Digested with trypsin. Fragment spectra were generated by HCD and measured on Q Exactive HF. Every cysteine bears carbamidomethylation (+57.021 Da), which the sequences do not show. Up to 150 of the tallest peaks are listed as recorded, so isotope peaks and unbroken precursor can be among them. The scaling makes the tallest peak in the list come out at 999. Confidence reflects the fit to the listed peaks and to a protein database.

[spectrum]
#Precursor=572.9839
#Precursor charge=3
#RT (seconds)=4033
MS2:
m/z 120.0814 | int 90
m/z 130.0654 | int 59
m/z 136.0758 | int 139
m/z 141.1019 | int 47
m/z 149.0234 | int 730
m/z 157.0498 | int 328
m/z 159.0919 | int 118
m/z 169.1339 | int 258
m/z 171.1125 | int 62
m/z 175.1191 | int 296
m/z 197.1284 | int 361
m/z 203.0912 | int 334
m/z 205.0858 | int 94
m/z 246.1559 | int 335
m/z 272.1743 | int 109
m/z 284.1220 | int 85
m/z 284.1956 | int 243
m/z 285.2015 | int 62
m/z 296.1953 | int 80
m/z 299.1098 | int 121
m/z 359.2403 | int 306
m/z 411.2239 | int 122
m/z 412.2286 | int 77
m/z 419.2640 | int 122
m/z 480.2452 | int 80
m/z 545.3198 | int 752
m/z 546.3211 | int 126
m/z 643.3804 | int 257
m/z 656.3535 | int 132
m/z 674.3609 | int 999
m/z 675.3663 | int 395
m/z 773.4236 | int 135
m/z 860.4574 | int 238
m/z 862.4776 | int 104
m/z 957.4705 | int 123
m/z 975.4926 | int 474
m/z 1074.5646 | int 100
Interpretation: LGLYPVVDSVEWIAR
Confidence in the match: 0.99
Modified residues: none
Formula: C81H125N19O22
Precursor error: +3.0 ppm
Share of listed intensity explained: 72%
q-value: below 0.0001
Precursor neutral mass: 1715.930 Da
Order taken from the database: L1-G2, Y4-V6
Fragment ions: 136.0758: Imm-Y, 159.0919: Imm-W, 169.1339: int. PV-CO, 171.1125: b2, 175.1191: y1, 197.1284: int. PV, 246.1559: y2, 284.1956: b3, 285.2015: b3 M+1, 296.1953: int. PVV, 359.2403: y3, 411.2239: int. PVVD, 545.3198: y4, 546.3211: y4 M+1, 643.3804: b6, 656.3535: y5-H2O, 674.3609: y5, 675.3663: y5 M+1, 773.4236: y6, 860.4574: y7, 957.4705: y8-H2O, 975.4926: y8, 1074.5646: y9